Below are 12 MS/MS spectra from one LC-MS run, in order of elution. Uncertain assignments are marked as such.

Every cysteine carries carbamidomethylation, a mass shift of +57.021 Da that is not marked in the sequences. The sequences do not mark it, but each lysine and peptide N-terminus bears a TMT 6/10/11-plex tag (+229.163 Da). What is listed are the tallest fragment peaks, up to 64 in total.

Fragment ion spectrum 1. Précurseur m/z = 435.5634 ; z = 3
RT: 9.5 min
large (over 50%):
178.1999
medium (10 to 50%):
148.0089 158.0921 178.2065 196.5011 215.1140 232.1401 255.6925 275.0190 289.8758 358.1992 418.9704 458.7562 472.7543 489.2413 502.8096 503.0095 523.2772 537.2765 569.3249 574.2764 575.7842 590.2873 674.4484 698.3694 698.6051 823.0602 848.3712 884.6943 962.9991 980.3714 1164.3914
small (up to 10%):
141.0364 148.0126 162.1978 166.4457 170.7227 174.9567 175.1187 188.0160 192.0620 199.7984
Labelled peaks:
ion	m/z
y2+	232.1401
b3-NH3+	569.3249
y5+	489.2413
y6+	590.2873
b4-NH3+	698.3694
b7++	472.7543
b8++	537.2765
y2-NH3+	215.1140
y8+	848.3712
y1-NH3+	158.0921
b4++	358.1992
y1+	175.1187
Peptide: AREETGAEGR
ID confidence: 0.90
Other possibilities: nothing close
Calculated mass: 1303.6683 Da; Explained intensity: 34%; Residues whose order the peaks leave open: A1-R2, G6-A7

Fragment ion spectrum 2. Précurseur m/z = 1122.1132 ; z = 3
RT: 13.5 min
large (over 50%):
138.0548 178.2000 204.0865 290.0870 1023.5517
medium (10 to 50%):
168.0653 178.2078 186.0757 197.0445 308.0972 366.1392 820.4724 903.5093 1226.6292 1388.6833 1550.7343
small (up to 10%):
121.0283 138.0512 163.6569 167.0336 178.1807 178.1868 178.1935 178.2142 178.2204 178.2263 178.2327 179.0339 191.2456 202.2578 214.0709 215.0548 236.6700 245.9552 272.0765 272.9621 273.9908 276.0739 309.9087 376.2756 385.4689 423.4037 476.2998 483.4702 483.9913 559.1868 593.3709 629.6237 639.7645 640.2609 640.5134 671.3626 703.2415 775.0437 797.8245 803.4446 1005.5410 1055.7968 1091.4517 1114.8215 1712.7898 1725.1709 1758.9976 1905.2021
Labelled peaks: nothing assigned
Peptide: no confident match

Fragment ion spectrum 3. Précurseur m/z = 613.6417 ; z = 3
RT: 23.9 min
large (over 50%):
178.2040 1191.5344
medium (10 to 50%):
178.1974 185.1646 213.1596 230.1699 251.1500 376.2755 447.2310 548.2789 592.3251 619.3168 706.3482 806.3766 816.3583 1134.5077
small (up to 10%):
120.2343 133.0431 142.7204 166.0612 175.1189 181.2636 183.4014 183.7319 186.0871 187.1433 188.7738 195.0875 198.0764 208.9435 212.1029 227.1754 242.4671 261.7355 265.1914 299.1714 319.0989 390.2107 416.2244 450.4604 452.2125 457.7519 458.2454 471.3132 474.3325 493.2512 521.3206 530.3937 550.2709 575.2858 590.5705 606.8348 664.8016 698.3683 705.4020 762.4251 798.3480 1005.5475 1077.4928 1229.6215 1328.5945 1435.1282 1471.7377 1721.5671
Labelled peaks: nothing assigned
Peptide: none found

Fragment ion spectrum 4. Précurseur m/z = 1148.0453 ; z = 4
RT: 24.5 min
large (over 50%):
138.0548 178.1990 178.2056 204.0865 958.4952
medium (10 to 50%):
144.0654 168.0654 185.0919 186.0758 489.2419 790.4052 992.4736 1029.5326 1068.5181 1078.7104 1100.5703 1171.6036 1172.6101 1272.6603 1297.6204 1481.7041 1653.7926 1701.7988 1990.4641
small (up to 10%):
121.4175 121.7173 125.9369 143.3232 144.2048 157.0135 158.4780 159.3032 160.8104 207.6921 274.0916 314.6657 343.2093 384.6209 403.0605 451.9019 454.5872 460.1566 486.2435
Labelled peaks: nothing assigned
Peptide: no reliable match

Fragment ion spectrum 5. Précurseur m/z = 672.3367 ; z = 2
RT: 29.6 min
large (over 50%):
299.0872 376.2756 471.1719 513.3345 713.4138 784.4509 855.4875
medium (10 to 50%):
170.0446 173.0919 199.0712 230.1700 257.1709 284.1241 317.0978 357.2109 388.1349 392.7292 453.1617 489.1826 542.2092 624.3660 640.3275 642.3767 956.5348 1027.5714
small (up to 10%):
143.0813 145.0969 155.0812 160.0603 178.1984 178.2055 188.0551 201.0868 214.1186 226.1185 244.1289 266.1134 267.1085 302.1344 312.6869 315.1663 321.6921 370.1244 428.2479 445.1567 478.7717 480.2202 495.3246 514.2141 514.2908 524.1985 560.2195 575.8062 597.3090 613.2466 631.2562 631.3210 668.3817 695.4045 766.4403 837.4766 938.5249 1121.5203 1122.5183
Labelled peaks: nothing assigned
Peptide: none found

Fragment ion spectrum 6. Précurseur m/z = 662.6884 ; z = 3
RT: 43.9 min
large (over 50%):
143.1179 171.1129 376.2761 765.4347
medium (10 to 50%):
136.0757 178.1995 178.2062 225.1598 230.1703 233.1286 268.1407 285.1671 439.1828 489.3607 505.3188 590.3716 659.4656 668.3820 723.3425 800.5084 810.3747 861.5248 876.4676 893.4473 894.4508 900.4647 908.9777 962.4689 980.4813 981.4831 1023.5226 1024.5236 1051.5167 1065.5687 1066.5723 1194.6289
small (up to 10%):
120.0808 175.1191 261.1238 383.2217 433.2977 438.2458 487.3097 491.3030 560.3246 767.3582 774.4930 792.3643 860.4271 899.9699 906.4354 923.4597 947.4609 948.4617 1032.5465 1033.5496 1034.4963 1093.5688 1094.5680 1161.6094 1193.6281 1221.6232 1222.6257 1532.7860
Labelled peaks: nothing assigned
Peptide: unidentified

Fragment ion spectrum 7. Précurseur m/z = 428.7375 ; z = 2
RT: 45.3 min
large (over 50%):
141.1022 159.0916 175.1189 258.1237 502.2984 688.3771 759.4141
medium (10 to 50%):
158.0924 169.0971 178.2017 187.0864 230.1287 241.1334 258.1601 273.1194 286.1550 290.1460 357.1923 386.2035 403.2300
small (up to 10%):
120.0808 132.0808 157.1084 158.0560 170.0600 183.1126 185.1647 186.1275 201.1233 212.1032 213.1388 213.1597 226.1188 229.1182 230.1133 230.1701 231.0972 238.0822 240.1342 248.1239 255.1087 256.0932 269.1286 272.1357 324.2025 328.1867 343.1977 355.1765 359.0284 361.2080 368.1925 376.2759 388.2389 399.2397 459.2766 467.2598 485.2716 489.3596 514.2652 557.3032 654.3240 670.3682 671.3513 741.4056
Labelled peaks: nothing assigned
Peptide: not identified

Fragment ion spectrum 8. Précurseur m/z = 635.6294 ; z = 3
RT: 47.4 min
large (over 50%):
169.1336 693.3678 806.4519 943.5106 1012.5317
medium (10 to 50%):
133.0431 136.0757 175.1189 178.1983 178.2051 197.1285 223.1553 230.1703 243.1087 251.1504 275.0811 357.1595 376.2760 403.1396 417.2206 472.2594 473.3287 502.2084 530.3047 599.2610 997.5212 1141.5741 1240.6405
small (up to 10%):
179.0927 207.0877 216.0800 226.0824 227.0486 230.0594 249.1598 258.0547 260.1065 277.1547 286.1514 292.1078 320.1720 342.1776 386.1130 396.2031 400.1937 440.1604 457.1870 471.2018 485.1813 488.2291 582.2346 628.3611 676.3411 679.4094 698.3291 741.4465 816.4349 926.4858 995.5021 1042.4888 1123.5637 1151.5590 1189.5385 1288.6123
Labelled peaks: nothing assigned
Peptide: unidentified

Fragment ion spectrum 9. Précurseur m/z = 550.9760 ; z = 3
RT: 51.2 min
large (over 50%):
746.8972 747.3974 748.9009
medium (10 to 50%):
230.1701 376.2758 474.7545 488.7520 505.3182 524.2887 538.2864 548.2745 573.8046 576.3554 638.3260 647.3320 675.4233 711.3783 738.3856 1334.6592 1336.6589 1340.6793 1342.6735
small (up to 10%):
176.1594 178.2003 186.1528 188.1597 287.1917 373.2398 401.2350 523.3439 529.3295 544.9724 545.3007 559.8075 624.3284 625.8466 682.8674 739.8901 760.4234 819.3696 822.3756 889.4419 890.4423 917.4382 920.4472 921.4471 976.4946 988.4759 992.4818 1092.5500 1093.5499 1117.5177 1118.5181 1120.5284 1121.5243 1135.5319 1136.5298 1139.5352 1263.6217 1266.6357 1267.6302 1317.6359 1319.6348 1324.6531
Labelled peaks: nothing assigned
Peptide: no confident match

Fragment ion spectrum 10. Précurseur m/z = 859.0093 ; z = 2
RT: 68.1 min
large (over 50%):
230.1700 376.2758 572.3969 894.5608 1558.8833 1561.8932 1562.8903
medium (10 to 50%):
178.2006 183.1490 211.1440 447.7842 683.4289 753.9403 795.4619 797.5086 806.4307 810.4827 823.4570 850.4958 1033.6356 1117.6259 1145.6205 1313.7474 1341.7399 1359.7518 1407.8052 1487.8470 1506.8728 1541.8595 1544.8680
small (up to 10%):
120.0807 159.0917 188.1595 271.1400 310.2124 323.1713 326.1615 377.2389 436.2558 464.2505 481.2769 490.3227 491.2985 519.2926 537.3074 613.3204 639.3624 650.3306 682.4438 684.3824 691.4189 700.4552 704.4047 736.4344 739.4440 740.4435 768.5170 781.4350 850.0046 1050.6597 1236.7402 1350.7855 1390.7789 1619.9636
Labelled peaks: nothing assigned
Peptide: no confident match

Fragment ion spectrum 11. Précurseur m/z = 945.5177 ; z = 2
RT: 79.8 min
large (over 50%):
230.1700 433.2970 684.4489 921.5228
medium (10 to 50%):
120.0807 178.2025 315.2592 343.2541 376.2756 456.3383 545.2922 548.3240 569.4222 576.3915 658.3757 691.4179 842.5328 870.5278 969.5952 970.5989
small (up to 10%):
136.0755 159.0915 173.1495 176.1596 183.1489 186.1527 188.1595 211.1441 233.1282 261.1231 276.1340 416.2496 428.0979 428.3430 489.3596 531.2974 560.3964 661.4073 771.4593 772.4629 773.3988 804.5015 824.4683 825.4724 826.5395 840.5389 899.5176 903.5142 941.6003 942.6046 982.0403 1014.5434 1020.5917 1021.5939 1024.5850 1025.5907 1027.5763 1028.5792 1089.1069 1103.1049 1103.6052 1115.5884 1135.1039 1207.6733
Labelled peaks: nothing assigned
Peptide: unassigned
Part of the spectrum fits: WELLQQM(+15.99)NVGTRPINLEPIFQGYIDSLK (4+, m/z 945.02): y1+ 376.2756, y2+ 489.3596, b2+ 545.2922, y3+ 576.3915, b3+ 658.3757, y4+ 691.4179, b4+ 771.4593, y5+ 804.5015, b5+ 899.5176, y7+ 1024.5850, b6+ 1027.5763

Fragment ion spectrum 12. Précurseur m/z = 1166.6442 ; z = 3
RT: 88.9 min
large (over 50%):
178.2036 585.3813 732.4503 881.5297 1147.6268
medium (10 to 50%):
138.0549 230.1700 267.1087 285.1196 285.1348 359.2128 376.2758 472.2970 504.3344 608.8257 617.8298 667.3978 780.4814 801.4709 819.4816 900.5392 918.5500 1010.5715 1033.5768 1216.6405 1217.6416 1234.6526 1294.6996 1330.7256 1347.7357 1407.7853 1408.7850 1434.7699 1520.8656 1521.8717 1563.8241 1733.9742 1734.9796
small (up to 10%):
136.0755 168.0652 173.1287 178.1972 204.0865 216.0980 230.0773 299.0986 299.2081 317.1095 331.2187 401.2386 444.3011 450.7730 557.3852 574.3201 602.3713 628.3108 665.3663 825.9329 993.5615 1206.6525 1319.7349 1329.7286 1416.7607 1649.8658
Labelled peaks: nothing assigned
Peptide: none found
Part of the spectrum fits: ELLFSVDNSISQSIGGVILFHETLYQK (3+, m/z 1165.97): y1+ 376.2758, b2+ 472.2970, y2+ 504.3344, b3+ 585.3813, y3+ 667.3978, b4+ 732.4503, y4+ 780.4814, b5+ 819.4816, y5+ 881.5297, b6+ 918.5500, y6+ 1010.5715, b7+ 1033.5768, b8+ 1147.6268, b9+ 1234.6526, y8+ 1294.6996, b10+ 1347.7357, y9+ 1407.7853, b11+ 1434.7699, y10+ 1520.8656, b13+ 1649.8658, y13+ 1733.9742

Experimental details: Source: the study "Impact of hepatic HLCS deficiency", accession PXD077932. Species sampled: Mus musculus. The sample was digested using trypsin. Instrument used: Orbitrap Fusion Lumos. Fragmentation used: HCD.